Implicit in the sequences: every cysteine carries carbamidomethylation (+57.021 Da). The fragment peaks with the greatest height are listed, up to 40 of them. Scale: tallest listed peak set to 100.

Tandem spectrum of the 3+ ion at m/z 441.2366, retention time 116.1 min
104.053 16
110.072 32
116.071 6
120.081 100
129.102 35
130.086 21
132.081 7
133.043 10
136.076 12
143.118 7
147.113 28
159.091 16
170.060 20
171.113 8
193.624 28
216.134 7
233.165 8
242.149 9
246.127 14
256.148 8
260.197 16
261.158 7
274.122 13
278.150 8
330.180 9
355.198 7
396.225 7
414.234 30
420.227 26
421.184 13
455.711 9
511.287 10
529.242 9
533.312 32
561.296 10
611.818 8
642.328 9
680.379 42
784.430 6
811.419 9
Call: SKTPPMFLCIK
Confidence: 99%
Formula: C60H100N14O15S2
Mass error: -4.1 ppm
Intensity explained: 67%
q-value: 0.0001
Source protein: Nuclear receptor coactivator 7 (NCOA7, Q8NI08)
Protein's organism: Homo sapiens
Peak labels: 104.05: M immonium, 120.08: F immonium, 129.10: y1-18, 130.09: y1-17, 133.04: C(cam) immonium, 147.11: y1, 216.13: b2, 233.17: internal FL-28, 246.13: internal LC-28, 256.15: b5^2+, 260.20: y2, 261.16: internal FL, 274.12: internal LC, 396.23: b4-18, 414.23: b4, 420.23: y3, 511.29: b5, 533.31: y4, 642.33: b6, 680.38: y5, 811.42: y6

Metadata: Sample from Homo sapiens. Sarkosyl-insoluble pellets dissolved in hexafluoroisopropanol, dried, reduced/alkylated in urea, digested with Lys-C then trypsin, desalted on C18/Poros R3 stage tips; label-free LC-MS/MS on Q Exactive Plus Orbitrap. Sample details: material: brain; extract: sarkosyl-insoluble fraction; method: label-free LC-MS/MS, Q Exactive Plus. Enzymatic digestion was performed using trypsin. The data were collected using HCD fragmentation.